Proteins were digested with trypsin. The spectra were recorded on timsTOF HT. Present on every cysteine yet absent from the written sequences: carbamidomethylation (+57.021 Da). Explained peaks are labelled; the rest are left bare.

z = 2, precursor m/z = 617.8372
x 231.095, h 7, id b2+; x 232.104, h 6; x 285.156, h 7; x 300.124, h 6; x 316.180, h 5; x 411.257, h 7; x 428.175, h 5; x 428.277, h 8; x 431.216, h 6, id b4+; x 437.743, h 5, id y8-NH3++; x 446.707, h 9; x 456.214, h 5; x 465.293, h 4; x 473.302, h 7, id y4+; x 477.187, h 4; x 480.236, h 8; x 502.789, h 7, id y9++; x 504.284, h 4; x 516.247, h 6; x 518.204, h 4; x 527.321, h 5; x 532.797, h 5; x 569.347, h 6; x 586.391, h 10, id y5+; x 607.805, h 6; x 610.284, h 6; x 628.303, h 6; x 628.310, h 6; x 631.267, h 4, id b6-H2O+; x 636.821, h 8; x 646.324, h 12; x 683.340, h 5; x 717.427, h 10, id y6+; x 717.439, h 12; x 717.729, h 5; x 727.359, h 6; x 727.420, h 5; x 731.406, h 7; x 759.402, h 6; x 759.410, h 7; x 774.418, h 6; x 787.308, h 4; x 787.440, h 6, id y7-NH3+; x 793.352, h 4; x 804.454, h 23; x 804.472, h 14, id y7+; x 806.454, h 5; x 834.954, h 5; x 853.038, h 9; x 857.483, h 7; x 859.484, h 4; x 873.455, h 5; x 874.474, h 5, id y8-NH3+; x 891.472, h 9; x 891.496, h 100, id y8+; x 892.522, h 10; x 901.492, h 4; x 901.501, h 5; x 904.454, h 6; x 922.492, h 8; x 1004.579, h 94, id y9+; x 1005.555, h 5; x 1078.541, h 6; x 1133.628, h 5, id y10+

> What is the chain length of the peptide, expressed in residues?
11 residues long.

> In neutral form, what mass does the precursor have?
Neutral mass: 1233.660 Da; formula: (m/z − 1.00728) × 2.

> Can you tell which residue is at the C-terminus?
Lysine (K).

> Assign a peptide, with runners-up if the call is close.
{"TEISSMLNLVK": 0.99}

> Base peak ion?
Ion y8+ is the peak at m/z 891.496: the last 8 residues (SSMLNLVK), charge 1+.